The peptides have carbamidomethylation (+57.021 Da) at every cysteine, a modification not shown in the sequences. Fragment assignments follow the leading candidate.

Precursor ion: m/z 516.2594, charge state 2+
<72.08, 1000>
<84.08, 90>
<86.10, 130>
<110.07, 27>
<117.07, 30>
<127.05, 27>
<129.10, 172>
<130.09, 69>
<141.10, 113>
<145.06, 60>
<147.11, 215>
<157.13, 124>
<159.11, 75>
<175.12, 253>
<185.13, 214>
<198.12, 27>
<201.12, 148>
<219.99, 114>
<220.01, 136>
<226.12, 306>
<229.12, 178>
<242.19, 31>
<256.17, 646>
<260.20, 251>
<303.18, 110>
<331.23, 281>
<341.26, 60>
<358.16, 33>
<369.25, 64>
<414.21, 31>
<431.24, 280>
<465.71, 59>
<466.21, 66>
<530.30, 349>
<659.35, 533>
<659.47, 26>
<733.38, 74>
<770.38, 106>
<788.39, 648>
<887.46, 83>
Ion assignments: 175.12 [y1] | 303.18 [y2] | 431.24 [y3] | 530.30 [y4] | 659.35 [y5] | 788.39 [y6] | 887.46 [y7] | 145.06 [b2] | 414.21 [y3-NH3] | 770.38 [y6-H2O] | 127.05 [b2-H2O] | 226.12 [b3-H2O] | 117.07 [a2] | 201.12 [VE-CO internal] | 229.12 [VE internal] | 358.16 [VEE internal] | 72.08 [imm(V)]
Best hit: GSVEEVQQR
Certainty: near certain, 99%
Mods: none | Mass error: -0.1 ppm | Explained intensity: 58% | Backbone bonds with an ion: 7 of 8 | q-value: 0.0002 | From protein: Tiggrin (Tig, Q9VMD9) | Species: Drosophila melanogaster | Residues the ladder does not order: G1-S2

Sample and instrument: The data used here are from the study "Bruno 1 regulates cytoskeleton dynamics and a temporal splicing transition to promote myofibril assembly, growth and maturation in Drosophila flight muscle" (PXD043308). Organism of origin: Drosophila melanogaster. Sample details: material: flight muscle. Proteins were cut into peptides with trypsin. Spectra were recorded on Q Exactive HF using HCD fragmentation.